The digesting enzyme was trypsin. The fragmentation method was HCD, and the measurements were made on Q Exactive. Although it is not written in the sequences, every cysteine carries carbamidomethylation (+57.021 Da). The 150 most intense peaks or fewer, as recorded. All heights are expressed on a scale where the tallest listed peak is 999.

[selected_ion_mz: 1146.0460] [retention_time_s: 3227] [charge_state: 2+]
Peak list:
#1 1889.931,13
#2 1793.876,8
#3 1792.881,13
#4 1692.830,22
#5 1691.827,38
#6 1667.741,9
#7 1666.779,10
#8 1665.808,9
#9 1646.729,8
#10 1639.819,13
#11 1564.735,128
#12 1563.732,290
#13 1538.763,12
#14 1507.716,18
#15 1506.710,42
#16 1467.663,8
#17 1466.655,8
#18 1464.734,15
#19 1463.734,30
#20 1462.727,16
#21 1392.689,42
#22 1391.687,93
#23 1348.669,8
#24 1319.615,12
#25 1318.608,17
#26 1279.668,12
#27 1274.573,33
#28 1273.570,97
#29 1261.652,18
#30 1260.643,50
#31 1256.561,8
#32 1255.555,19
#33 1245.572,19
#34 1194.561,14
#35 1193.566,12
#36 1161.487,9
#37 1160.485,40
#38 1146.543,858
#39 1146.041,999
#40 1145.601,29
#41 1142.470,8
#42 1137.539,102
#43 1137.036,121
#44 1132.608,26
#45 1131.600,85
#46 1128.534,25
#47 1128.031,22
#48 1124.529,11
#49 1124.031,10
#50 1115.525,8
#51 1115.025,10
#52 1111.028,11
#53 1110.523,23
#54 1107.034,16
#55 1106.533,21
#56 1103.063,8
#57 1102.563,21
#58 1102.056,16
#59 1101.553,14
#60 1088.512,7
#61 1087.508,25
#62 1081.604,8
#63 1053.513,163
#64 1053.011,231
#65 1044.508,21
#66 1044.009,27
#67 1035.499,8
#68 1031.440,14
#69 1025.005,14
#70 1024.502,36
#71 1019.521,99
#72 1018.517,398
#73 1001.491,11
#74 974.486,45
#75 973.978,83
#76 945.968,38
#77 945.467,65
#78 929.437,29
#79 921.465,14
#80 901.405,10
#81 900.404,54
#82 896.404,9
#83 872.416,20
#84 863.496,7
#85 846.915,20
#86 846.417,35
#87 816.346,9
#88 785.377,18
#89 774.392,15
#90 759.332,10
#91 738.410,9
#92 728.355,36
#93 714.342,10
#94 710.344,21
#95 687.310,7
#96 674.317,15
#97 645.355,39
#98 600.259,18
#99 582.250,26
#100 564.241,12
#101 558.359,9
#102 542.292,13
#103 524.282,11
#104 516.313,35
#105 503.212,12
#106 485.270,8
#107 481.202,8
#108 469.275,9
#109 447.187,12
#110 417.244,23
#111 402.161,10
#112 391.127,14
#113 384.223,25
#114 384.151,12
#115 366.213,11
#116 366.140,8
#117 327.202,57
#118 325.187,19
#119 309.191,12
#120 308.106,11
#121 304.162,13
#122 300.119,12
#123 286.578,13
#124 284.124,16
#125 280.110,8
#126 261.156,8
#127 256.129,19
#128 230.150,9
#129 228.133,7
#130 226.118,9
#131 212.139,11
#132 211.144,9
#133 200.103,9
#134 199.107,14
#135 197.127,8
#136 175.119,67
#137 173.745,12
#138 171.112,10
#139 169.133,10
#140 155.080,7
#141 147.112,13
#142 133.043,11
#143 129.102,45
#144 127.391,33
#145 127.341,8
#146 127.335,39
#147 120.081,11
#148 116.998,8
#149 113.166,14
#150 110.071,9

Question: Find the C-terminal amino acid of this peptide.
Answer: Arginine (R)

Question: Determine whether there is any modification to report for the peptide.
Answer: Modifications to report: none.

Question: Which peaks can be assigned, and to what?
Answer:
  175.119 y(1) +R
  304.162 y(2) +E
  417.244 y(3) +L
  516.313 y(4) +V
  645.355 y(5) +E
  774.392 y(6) +E
  921.465 y(7) +F
  1018.517 y(8) +P
  1131.600 y(9) +I
  1260.643 y(10) +E
  1391.687 y(11) +M
  1506.710 y(12) +D
  1563.732 y(13) +G
  1691.827 y(14) +K
  846.417 y(14)^2
  1792.881 y(15) +T
  1889.931 y(16) +P
  945.467 y(16)^2
  973.978 y(17)^2 +G
  1024.502 y(18)^2 +T
  1053.011 y(19)^2 +G
  1110.523 y(20)^2 +D
  402.161 b(5)
  600.259 b(7) +PT
  728.355 b(8) +K
  785.377 b(9) +G
  900.404 b(10) +D
  1031.440 b(11) +M
  1160.485 b(12) +E
  1273.570 b(13) +I
  1646.729 b(16) +PFE
  1001.491 y(8)-NH3
  1044.009 y(19)-H2O^2
  384.151 b(5)-H2O
  481.202 b(6)-H2O
  582.250 b(7)-H2O
  710.344 b(8)-H2O
  1142.470 b(12)-H2O
  1255.555 b(13)-H2O
  1245.572 a(13)
  1137.036 parent-H2O^2
  1146.041 parent^2
  155.080 internal GP
  171.112 internal PT-CO
  199.107 internal PT
  211.144 internal IP
  212.139 internal TK-H2O
  230.150 internal TK
  256.129 internal TGP
  309.191 internal PTK-H2O
  327.202 internal PTK
  384.223 internal GPTK
  503.212 internal PFEE
  120.081 immonium F
  846.915 y(14)^2+i
  901.405 b(10)+i
  945.968 y(16)^2+i
  974.486 y(17)^2+i
  1019.521 y(8)+i
  1025.005 y(18)^2+i
  1044.508 y(19)-H2O^2+i
  1053.513 y(19)^2+i
  1111.028 y(20)^2+i
  1132.608 y(9)+i
  1137.539 parent-H2O^2+i
  1146.543 parent^2+i
  1161.487 b(12)+i
  1256.561 b(13)-H2O+i
  1261.652 y(10)+i
  1274.573 b(13)+i
  1392.689 y(11)+i
  1507.716 y(12)+i
  1564.735 y(13)+i
  1692.830 y(14)+i
  1793.876 y(15)+i

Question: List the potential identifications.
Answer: ADGTGPTKGDMEIPFEEVLER (confidence 0.99)

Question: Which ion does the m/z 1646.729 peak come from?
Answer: Assignment for m/z 1646.729: b(16), i.e. the first 16 residues (ADGTGPTKGDMEIPFE), charge 1+.

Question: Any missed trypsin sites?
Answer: 1, C-terminal to K8.

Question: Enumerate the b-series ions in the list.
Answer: b5, b7, b8, b9, b10, b11, b12, b13 and b16.

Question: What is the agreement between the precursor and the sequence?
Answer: By calculation the m/z is 1146.0466, which means an error of -0.6 ppm.